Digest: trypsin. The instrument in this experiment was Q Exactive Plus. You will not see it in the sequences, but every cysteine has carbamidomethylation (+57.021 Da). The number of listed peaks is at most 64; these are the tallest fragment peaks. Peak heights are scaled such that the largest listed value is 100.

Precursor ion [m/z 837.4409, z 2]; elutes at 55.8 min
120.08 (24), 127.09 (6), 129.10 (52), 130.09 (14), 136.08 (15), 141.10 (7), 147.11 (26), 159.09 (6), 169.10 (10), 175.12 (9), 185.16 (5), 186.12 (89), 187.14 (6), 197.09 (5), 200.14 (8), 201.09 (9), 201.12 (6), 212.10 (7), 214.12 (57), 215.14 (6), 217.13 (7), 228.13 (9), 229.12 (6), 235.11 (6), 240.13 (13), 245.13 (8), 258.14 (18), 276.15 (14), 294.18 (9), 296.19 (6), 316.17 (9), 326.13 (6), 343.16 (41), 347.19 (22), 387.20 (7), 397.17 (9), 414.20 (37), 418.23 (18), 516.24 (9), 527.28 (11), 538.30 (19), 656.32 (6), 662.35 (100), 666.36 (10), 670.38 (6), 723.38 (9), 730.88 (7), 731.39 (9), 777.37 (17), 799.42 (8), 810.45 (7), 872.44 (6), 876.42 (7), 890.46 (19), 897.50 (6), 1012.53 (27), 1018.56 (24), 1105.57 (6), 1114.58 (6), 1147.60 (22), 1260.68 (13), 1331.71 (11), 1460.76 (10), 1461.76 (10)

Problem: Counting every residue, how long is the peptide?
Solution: The peptide is 15 residues long.

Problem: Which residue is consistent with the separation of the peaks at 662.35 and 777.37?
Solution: The spacing comes out at 115.02. That corresponds to aspartate (D), residue mass 115.03.

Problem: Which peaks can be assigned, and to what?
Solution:
  662.35 y6
  186.12 a2
  214.12 b2
  129.10 y1-H2O
  343.16 b3
  414.20 b4
  1012.53 b9
  147.11 y1
  1018.56 y9
  120.08 imm(F)
  347.19 y3
  1147.60 y10
  890.46 y8
  258.14 y2-H2O
  418.23 y4
  777.37 y7
  276.15 y2
  130.09 y1-NH3
  1260.68 y11
  1331.71 y12
  527.28 b5
  1461.76 y13 isotope
  666.36 y12²⁺
  1460.76 y13
  316.17 internal PFA
  516.24 internal PFAAE
  201.09 internal EA
  731.39 y13²⁺ isotope
  397.17 b4-NH3
  245.13 internal PF
  730.88 y13²⁺
  387.20 internal PFAA
  217.13 internal PF-CO
  201.12 internal VE-CO
  872.44 y8-H2O
  897.50 b8
  656.32 b6
  326.13 b3-NH3
  229.12 internal VE
  197.09 b2-NH3

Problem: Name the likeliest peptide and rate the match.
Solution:
1) NVEALEKLDPFAAEK (prob. 99%)

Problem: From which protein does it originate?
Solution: Large ribosomal subunit protein uL4 C-terminal domain-containing protein (PHATRDRAFT_51018, B7G1Y6), residues 336 to 350.

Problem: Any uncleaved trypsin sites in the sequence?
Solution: Cleavage did not occur after K7; the total is 1.